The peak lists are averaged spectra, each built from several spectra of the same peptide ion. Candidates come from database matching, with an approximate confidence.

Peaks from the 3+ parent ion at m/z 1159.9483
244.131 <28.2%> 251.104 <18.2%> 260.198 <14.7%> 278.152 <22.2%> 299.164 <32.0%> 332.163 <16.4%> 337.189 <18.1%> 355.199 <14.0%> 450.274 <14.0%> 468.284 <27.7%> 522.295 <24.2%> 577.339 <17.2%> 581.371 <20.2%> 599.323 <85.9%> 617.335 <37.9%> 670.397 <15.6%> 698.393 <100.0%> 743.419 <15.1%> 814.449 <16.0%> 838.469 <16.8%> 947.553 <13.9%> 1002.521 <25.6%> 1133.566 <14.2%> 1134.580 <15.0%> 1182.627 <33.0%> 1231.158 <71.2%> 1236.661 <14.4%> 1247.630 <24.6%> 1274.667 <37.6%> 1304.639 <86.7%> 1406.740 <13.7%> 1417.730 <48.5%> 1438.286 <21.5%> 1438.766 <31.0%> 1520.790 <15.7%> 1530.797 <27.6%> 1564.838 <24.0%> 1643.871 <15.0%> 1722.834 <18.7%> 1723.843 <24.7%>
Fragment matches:
mz,ion
260.20,y2+
522.30,y4+
947.55,y8+
1182.63,y20++
1231.16,y21++
1274.67,y22++
1438.29,y25++
1564.84,y28++
251.10,b2+
332.16,b3-H2O+
355.20,int PGVT
468.28,int PGVTL
581.37,int PGVTLI
1438.77,y25++ isotope
Ranked matches: {"YSVPGVTLISPPPHHDIYSIEDLAQLIFDLK": "90%"}
Modified residues: none; Backbone bonds with an ion: 9 of 30; Protein match: Glutamate synthase [NADPH] large chain (gltB, P09831); Protein positions: 958-988; Protein's organism: Escherichia coli; Order not fixed by the main ion series: Y1-S2, P4-V6, T7-I9, P12-L23, A24-I27, F28-D29, L30-K31

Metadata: The sample was prepared from Escherichia coli. Which fragmentation method? HCD.